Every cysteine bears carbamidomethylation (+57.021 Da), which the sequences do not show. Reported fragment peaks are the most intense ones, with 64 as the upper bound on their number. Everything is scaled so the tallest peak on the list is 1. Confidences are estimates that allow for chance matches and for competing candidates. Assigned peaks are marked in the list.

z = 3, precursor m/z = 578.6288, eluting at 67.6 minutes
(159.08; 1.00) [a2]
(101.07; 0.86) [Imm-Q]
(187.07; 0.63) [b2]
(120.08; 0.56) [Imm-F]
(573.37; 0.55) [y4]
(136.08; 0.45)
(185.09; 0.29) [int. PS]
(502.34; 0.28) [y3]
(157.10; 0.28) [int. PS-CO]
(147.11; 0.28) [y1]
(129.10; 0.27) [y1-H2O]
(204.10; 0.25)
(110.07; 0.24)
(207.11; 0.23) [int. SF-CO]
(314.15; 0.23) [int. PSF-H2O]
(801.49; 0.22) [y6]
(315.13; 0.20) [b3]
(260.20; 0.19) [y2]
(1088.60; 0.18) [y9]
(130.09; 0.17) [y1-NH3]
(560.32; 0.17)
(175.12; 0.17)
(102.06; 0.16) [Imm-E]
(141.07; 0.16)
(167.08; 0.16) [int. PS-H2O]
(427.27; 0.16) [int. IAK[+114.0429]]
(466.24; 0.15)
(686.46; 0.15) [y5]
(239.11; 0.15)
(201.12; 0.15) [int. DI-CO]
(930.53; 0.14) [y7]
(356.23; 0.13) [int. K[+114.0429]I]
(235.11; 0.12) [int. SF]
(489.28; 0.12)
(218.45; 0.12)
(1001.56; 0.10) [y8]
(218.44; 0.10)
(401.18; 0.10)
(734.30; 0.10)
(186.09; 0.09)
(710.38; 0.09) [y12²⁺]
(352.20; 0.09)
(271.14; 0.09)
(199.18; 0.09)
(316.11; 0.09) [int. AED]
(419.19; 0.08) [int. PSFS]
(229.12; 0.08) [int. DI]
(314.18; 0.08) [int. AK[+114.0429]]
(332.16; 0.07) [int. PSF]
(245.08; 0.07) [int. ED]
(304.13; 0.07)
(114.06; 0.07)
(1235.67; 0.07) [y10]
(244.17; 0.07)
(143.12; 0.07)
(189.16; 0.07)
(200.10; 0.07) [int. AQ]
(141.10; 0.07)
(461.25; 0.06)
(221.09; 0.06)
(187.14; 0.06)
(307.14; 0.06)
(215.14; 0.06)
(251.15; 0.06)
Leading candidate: DAQPSFSAEDIAK[+114.0429]IK - near certain
PTMs: a diglycine remnant of ubiquitin on K13 | Calculated monoisotopic mass: 1732.8632 Da | Mass error: +0.8 ppm | Matched intensity: 71% | Taxon: Homo sapiens | Observed mass: 1732.865 Da | Residues whose order the peaks leave open: D1-A2, P4-S5

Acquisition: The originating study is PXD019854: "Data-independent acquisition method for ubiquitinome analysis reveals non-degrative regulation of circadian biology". Biological source: Homo sapiens. Lysis in SDC buffer, reduction/alkylation, trypsin/LysC digestion; basic reversed-phase fractionation into 96 fractions concatenated into pools; K-ε-GG antibody diGly enrichment; nanoLC (50 cm C18) on Q Exactive HF-X, DDA Top12 HCD for library. Sample conditions: strain: U2OS; material: cells; treatment: MG132 (proteasome inhibitor); dose: 10 µM; time: 4 h; medium: DMEM with 10% fetal bovine serum; extract: diGly (K-ε-GG) antibody enrichment; fraction: pool P1. Digested with trypsin. MS/MS fragmentation: HCD.